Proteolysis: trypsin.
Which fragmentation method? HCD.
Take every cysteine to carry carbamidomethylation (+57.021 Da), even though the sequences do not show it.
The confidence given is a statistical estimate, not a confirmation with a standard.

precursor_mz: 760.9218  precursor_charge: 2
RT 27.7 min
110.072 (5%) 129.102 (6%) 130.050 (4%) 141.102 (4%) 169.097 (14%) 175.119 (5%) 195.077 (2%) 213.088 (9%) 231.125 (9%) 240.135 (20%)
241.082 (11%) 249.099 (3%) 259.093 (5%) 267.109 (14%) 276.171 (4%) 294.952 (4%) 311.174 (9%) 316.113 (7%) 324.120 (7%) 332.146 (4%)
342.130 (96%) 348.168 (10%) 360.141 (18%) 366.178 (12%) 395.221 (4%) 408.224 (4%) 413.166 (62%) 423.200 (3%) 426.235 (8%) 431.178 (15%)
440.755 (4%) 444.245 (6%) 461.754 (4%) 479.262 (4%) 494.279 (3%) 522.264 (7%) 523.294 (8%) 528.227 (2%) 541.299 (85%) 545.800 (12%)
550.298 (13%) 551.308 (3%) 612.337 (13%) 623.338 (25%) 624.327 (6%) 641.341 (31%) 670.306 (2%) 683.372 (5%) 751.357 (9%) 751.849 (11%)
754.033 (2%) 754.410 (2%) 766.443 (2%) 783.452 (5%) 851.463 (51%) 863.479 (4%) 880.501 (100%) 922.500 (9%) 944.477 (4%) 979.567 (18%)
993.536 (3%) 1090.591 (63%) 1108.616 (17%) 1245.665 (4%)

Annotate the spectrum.
175.119 [y1 +R], 783.452 [y7], 880.501 [y8 +P], 440.755 [y8^2+], 979.567 [y9 +V], 1108.616 [y10 +E], 1245.665 [y11 +H], 623.338 [y11^2+], 276.171 [b2 +FK], 641.341 [b5 +HEV], 863.479 [y8-NH3], 1090.591 [y10-H2O], 545.800 [y10-H2O^2+], 395.221 [b3-H2O], 348.168 [internal HEV-H2O], 366.178 [internal HEV], 408.224 [internal VPPN], 550.298 [internal PPNQI], 110.072 [Imm-H]

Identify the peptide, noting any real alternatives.
FKHEVPPNQIVGR
Posterior probability: 0.99

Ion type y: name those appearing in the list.
y1, y7, y8, y9, y10 and y11.

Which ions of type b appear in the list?
b2 and b5.

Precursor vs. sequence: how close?
We calculate m/z 760.9202, so the error is +2.0 ppm.

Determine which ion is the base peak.
The peak at m/z 880.501 is assigned to y8, which represents the last 8 residues (PPNQIVGR), charge 1+.